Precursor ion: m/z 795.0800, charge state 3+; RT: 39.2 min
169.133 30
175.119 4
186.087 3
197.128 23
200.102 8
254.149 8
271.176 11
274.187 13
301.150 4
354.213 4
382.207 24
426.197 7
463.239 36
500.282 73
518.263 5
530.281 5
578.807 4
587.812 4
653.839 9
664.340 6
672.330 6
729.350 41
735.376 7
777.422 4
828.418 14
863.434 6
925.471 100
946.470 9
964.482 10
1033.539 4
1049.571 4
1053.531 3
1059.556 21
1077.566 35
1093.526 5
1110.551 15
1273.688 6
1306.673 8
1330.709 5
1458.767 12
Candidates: {"AQTPSHLGATLPVGQPVGGDPEVR": "high, 99%"}
Modified residues: none
Calculated mass: 2382.2292 Da
Error: -4.6 ppm
Cleavages seen: 16 of 23
Organism: Homo sapiens
Interpreted peaks:
internal-PV-28	169.133
y1	175.119
internal-GQ	186.087
internal-PV	197.128
b2	200.102
internal-PVG	254.149
y2	274.187
b3	301.150
internal-PVGQ	382.207
internal-PVGGD	426.197
y9^2+	463.239
y4	500.282
y10-18^2+	518.263
b11-18^2+	530.281
b12-18^2+	578.807
b12^2+	587.812
y13^2+	653.839
y6	672.330
y7	729.350
b7	735.376
y8	828.418
b9	863.434
y9	925.471
b10-18	946.470
b10	964.482
y21-17^2+	1033.539
a11	1049.571
y10	1053.531
b11-18	1059.556
b11	1077.566
y11-17	1093.526
y11	1110.551
b13	1273.688
y13	1306.673
b14	1330.709
b15	1458.767

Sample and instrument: Species of origin: Homo sapiens. Peptide fragmentation: HCD.